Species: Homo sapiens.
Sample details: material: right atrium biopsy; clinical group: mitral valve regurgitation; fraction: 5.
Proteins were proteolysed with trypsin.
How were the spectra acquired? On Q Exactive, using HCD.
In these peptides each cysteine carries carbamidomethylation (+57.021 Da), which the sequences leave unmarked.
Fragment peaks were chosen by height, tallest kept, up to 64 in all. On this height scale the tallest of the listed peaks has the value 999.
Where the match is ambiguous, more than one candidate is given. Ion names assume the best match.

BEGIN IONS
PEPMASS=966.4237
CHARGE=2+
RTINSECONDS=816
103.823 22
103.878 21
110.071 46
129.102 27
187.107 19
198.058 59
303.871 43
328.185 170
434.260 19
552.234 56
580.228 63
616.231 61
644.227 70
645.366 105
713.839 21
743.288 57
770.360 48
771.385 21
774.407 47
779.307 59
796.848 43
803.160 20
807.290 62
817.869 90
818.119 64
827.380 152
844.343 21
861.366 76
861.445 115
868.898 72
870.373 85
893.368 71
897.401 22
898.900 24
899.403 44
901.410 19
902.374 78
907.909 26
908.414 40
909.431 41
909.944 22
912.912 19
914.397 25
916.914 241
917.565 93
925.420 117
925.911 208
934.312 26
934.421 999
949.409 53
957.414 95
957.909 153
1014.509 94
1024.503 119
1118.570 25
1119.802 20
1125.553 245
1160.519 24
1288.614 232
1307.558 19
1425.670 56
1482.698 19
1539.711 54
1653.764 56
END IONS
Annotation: p-CH4SO(2+) at 934.421; y9 at 1125.553; y10 at 1288.614; p-NH3(2+) at 957.909; y14(2+) at 827.380; y8 at 1024.503; y7 at 861.445; y5 at 645.366; p-H2O(2+) at 957.414; b15(2+) at 893.368; b6 at 644.227; b6-CH4SO at 580.228; b7 at 807.290; a6 at 616.231; b13(2+) at 779.307; b7-CH4SO at 743.288; y14 at 1653.764; y11 at 1425.670; y13 at 1539.711; y13(2+) at 770.360; y6 at 774.407; imm(H) at 110.071; y1-H2O at 129.102; b8-CH4SO at 844.343; y12 at 1482.698
Match: M(+15.99)MNGGHYTYSENRVEK
Probability correct: 50%
Other candidates: MM(+15.99)NGGHYTYSENRVEK (prob. 45%)
Localization is not certain.
Measured neutral mass: 1930.833 Da